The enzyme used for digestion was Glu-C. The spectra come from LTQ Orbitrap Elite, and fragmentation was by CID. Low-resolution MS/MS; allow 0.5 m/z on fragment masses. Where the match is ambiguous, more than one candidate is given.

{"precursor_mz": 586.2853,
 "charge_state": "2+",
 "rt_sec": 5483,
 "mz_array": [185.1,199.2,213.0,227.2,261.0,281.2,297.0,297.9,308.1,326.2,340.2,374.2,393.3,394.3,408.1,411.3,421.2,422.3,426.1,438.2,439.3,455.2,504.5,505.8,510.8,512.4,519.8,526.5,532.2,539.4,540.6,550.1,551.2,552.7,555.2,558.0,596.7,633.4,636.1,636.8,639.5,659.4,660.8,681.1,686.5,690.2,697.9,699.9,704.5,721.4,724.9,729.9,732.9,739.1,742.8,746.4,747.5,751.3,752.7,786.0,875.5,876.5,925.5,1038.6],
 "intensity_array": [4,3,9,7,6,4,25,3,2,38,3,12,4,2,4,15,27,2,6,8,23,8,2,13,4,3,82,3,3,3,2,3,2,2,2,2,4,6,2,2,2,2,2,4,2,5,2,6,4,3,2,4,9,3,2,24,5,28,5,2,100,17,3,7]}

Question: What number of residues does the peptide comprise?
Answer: Its length is 10 residues.

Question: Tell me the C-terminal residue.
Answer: Aspartate, D.

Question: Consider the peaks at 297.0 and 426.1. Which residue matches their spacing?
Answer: Subtraction gives 129.1, which matches the residue mass of glutamate (E) (129.0).

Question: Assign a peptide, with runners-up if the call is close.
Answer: HLGIPDIEYD
P(correct): 99%

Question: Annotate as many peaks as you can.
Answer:
y2 297.0
b3 308.1
b7^2 374.2
a4 393.3
y3-H2O 408.1
b4 421.2
b4 isotope 422.3
y3 426.1
b8^2 438.2
b9^2 519.8
b6 633.4
b7 746.4
b7 isotope 747.5
y6 751.3
b8 875.5
b8 isotope 876.5
b9 1038.6

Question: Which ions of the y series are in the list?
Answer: y2, y3 and y6.

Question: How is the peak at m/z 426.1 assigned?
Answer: mz=426.1; ion=y3; description=the last 3 residues (EYD), charge 1+

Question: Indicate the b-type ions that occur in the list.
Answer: b3, b4, b6, b7, b8 and b9.

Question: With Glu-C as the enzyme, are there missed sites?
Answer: 1 missed: after E8.